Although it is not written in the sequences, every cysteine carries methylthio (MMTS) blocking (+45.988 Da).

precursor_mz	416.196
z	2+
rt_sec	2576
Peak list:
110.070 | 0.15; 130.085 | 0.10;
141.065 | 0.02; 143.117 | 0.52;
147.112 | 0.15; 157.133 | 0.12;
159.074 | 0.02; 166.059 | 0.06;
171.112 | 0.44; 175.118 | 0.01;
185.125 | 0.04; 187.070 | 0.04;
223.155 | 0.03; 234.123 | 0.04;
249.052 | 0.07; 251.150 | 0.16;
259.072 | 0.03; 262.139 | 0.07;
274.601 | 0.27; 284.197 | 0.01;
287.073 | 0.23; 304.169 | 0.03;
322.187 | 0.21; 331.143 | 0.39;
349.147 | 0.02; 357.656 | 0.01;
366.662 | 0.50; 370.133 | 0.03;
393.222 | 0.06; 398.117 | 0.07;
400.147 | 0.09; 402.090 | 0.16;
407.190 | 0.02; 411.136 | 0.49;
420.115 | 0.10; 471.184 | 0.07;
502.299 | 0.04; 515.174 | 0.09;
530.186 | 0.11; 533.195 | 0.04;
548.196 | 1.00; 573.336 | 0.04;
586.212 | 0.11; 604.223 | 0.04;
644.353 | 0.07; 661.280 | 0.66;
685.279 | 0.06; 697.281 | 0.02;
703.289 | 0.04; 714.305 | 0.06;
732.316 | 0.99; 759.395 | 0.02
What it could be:
1) VAIHCDK: high, 99%
Calculated monoisotopic mass: 830.3779 Da
Intensity explained: 83%
Backbone bonds with an ion: 6 of 6
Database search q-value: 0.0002
Protein: Piwi domain-containing protein (HPBE_LOCUS10154, A0A183FQV4)
Protein positions: 114-120
Species: Heligmosomoides polygyrus
Precursor neutral mass: 830.377 Da
Ion assignments:
- 110.070: immonium H
- 130.085: y1-NH3
- 143.117: a2
- 147.112: y1
- 171.112: b2
- 223.155: int(IH-CO)
- 251.150: int(IH)
- 262.139: y2
- 274.601: y4(2+)
- 284.197: b3
- 322.187: int(AIH)
- 331.143: y5(2+)
- 357.656: y6-H2O(2+)
- 366.662: y6(2+)
- 400.147: int(IHC)
- 402.090: int(HCD)
- 407.190: p-H2O(2+)
- 411.136: y3
- 471.184: int(AIHC)
- 515.174: int(IHCD)
- 530.186: y4-H2O
- 548.196: y4
- 661.280: y5
- 685.279: b6
- 714.305: y6-H2O
- 732.316: y6

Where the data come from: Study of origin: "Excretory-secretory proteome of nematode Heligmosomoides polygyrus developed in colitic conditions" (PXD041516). The sample material stems from Heligmosomoides polygyrus bakeri. The sample: material: excretory-secretory products; time: L4 stage (6 days post infection). The digesting enzyme was trypsin. The instrument in this experiment was LTQ Orbitrap Elite.